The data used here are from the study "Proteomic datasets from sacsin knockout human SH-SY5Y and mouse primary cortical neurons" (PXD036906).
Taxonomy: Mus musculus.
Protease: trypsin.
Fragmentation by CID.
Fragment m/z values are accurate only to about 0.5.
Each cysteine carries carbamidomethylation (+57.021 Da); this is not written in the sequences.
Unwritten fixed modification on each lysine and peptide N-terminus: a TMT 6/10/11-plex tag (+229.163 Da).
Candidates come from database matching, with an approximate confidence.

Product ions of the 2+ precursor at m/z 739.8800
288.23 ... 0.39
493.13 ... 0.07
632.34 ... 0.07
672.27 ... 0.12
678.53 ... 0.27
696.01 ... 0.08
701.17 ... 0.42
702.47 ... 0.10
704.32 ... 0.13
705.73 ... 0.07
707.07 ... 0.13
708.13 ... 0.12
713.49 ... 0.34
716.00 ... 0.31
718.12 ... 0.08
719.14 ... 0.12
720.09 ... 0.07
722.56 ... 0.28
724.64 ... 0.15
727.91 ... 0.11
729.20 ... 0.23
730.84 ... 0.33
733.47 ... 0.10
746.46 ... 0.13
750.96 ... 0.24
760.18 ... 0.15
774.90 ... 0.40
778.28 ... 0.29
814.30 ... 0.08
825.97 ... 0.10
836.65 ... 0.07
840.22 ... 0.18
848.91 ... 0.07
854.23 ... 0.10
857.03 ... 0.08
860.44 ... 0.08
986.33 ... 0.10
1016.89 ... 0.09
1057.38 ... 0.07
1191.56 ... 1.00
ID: DLQDLMMDLR
Assignment confidence: 0.85
Other candidates: n/a
Elemental formula: C59[13C]4H108N15[15N]O20S2
Mass error: -1.2 ppm
Intensity explained: 34%
Bonds covered: 3 of 9
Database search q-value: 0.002
From protein: Mitochondrial potassium channel (Ccdc51, Q3URS9)
Residues: 258-267
Species: Mus musculus
Neutral mass: 1477.745 Da
Peak annotations: y2 (288.23), b4 (701.17), p-H2O^2 (730.84), y6 (778.28), b5 (814.30), b8 (1191.56)